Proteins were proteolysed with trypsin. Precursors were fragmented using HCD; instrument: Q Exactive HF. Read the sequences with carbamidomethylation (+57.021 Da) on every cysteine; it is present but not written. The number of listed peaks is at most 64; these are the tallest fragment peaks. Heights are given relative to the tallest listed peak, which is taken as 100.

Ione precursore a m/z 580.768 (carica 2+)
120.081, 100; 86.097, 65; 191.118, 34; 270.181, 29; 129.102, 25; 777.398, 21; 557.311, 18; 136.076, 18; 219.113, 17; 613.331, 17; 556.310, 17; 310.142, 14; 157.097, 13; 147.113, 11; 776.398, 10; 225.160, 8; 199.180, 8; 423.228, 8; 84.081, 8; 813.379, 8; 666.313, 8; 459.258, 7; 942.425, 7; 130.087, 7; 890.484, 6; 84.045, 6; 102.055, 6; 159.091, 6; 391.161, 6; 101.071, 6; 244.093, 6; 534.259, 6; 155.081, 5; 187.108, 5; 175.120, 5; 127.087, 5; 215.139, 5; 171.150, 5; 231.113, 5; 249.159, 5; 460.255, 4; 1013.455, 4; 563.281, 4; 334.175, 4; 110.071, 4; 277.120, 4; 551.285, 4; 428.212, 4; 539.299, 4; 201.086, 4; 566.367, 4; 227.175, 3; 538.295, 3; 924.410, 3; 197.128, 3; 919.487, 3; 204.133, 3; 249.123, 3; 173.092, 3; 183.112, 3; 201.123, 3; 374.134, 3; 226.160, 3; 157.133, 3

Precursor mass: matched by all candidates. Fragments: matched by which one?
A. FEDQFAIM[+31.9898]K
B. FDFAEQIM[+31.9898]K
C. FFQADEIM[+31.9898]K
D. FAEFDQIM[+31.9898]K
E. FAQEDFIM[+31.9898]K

Answer: D

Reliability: 90%
Annotation: 84.045 = immonium E-H2O, 84.081 = immonium K-NH3, 86.097 = immonium L/I, 101.071 = immonium Q, 102.055 = immonium E, 120.081 = immonium F, 129.102 = y1-H2O, 130.087 = y1-NH3, 147.113 = y1, 173.092 = int. AE-CO, 191.118 = a2, 201.086 = int. AE, 219.113 = b2, 244.093 = int. DQ, 249.123 = int. EF-CO, 277.120 = int. EF, 310.142 = y2, 391.161 = int. FDQ, 423.228 = y3, 534.259 = y4-NH3, 551.285 = y4, 666.313 = y5, 813.379 = y6, 924.410 = y7-H2O, 942.425 = y7, 1013.455 = y8